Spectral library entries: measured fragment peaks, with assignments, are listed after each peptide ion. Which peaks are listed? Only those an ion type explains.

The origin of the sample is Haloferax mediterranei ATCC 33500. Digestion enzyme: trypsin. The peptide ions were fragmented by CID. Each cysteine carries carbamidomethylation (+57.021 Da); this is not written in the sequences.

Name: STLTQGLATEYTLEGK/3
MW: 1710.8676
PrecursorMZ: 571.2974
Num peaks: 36
74.060 397 y1++
86.096 999 immonium L/I
101.069 73 immonium Q
102.055 235 immonium E
129.101 86 y1-H2O+
136.075 171 immonium Y
145.098 59 int AT-CO
155.082 133 int AT-H2O
161.093 216 a2+
173.091 64 int AT
189.085 328 b2+
203.103 159 int TE-CO
204.133 403 y2+
213.087 74 int TE-H2O
215.139 93 int TL
231.095 159 int TE
284.158 183 b3-H2O+
287.134 59 int TQG
315.163 104 y3-H2O+
333.181 88 y3+
355.687 128 y6++
403.217 85 b4+
444.245 86 int TLTQ
446.265 87 y4+
470.732 99 y8++
531.275 116 b5+
547.312 183 y5+
553.787 60 y10-H2O++
588.296 122 b6+
646.325 77 y12-H2O++
701.375 57 b7+
710.370 468 y6+
772.420 57 b8+
839.414 162 y7+
940.467 190 y8+
1011.500 105 y9+
ID confidence: high, 99%